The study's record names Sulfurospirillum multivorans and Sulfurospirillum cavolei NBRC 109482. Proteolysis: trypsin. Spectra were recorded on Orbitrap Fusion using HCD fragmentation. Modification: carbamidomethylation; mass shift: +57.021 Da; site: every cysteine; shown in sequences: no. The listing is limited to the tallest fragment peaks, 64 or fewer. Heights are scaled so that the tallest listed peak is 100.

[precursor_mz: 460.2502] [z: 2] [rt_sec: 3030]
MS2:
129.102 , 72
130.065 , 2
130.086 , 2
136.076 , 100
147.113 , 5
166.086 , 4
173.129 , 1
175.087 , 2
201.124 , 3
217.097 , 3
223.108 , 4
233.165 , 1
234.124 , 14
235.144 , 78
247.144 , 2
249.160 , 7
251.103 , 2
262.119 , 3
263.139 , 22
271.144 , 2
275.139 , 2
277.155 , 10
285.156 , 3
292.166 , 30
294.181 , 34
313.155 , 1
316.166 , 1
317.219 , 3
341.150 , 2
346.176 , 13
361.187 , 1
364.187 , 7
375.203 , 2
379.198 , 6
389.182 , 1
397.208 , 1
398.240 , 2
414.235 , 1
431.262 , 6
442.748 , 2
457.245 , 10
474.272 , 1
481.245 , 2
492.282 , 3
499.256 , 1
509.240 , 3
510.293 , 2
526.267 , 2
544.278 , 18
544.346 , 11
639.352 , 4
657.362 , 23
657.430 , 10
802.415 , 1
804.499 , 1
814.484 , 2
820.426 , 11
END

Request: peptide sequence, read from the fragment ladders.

Precursor neutral mass is 918.486 Da (m/z 460.2502, charge state 2+).

y ladder (C-terminus first), start = water + proton (19.018):
y1 166.086: +147.068 = F
y2 294.181: +128.095 = K
y3 457.245: +163.064 = Y
y4 544.278: +87.033 = S
y5 657.362: +113.084 = L/I
y6 820.426: +163.064 = Y
Step from the final y ion to the whole peptide (MH+): 99.07 = V

The matching sequence is VYLSYKF, which has a calculated mass of 918.485 Da. The mass differences alone cannot distinguish L from I.

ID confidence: 0.99
Annotation:
- imm Y, 136.076
- a2, 235.144
- y2, 294.181
- int YK, 292.166
- y5, 657.362
- b2, 263.139
- y4, 544.278
- int YLS-H2O, 346.176
- y6, 820.426
- y3, 457.245
- y2-NH3, 277.155
- int YLS, 364.187
- int SYK, 379.198
- int SY-CO, 223.108
- y5-H2O, 639.352
- y1, 166.086
- int LSYK, 492.282
- int LS, 201.124
- y4-H2O, 526.267
- int SY, 251.103
- int SYK-H2O, 361.187
- int LS-CO, 173.129
- y6-H2O, 802.415